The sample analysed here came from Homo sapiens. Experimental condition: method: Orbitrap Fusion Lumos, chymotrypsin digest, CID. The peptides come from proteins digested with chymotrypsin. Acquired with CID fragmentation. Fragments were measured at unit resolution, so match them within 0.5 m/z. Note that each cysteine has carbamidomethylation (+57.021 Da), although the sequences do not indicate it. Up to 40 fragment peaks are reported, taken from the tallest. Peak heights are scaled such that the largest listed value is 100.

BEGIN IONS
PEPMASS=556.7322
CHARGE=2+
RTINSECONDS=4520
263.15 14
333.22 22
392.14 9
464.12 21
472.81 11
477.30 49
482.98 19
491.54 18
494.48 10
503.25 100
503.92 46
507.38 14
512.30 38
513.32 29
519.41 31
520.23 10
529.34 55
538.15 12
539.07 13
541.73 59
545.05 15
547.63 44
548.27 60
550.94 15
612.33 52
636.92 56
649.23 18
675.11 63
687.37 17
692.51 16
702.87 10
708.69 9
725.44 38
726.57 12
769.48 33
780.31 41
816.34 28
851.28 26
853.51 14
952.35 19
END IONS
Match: DFEQEMATAA, 0.99
PTMs: none | Precursor error: +0.6 ppm | Intensity explained: 28% | Bonds covered: 7 of 9 | Measured neutral mass: 1111.450 Da | Order taken from the database: D1-F2
Labelled peaks: {"b2": 263.15, "y4": 333.22, "b3": 392.14, "y5": 464.12, "b4-17": 503.25, "b4": 520.23, "prec-18^2": 547.63, "b5": 649.23, "b6": 780.31, "b7": 851.28, "b8": 952.35}